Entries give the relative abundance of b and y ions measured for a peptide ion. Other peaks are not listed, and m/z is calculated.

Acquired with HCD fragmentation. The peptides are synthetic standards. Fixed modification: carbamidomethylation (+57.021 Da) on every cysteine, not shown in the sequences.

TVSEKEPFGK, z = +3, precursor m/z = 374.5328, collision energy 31
147.113 = 37 y1+
201.123 = 37 b2+
204.134 = 57 y2+
224.631 = 12 y4++
288.155 = 4 b3+
351.203 = 26 y3+
353.200 = 23 y6++
417.721 = 7 y7++
448.255 = 100 y4+
461.237 = 81 y8++
510.772 = 5 y9++
577.298 = 23 y5+
705.393 = 49 y6+
834.436 = 6 y7+
921.468 = 7 y8+

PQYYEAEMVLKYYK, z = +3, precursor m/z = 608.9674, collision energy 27
147.113 = 28 y1+
226.119 = 56 b2+
310.176 = 15 y2+
357.713 = 6 y5++
389.182 = 20 b3+
472.767 = 29 y7++
473.239 = 26 y3+
552.245 = 5 b4+
572.807 = 16 y9++
601.334 = 30 y4+
637.328 = 7 y10++
681.288 = 15 b5+
714.419 = 53 y5+
718.860 = 28 y11++
752.325 = 27 b6+
800.392 = 100 y12++
813.487 = 28 y6+
864.421 = 18 y13++
881.368 = 46 b7+
944.527 = 28 y7+
1012.408 = 21 b8+
1144.607 = 5 y9+

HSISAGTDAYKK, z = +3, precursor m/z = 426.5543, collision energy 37
147.113 = 44 y1+
213.111 = 2 b4++
225.098 = 100 b2+
255.158 = 13 y4++
275.208 = 65 y2+
312.671 = 5 y5++
338.182 = 41 b3+
363.195 = 4 y6++
425.214 = 45 b4+
427.224 = 3 y8++
438.271 = 34 y3+
496.251 = 26 b5+
509.308 = 44 y4+
553.273 = 26 b6+
624.335 = 41 y5+
725.383 = 10 y6+
769.348 = 4 b8+
782.404 = 17 y7+
940.473 = 3 y9+

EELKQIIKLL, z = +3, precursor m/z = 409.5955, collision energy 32
132.102 = 33 y1+
243.686 = 3 y4++
245.186 = 44 y2+
259.092 = 10 b2+
300.228 = 3 y5++
372.177 = 3 b3+
373.281 = 100 y3+
428.305 = 15 y7++
484.847 = 4 y8++
486.365 = 61 y4+
599.449 = 10 y5+
628.330 = 8 b5+
727.508 = 8 y6+
741.414 = 3 b6+
855.603 = 3 y7+

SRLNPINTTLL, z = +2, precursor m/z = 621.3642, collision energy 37
132.102 = 11 y1+
244.140 = 5 b2+
245.186 = 24 y2+
284.664 = 26 b5++
341.206 = 10 b6++
346.234 = 2 y3+
357.224 = 3 b3+
398.227 = 9 b7++
448.751 = 4 b8++
471.267 = 100 b4+
568.320 = 7 b5+
681.404 = 78 b6+
795.447 = 40 b7+
896.495 = 12 b8+
997.543 = 32 b9+
1110.627 = 5 b10+

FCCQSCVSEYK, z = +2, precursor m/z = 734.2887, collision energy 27
147.113 = 10 y1+
308.106 = 64 b2+
310.176 = 30 y2+
439.219 = 8 y3+
468.137 = 14 b3+
526.251 = 41 y4+
580.739 = 16 y9++
596.196 = 6 b4+
625.319 = 12 y5+
660.755 = 44 y10++
683.228 = 4 b5+
785.350 = 20 y6+
843.258 = 2 b6+
872.382 = 53 y7+
942.327 = 4 b7+
1000.440 = 32 y8+
1029.359 = 1 b8+
1158.401 = 2 b9+
1160.471 = 100 y9+
1320.502 = 5 y10+
1321.465 = 4 b10+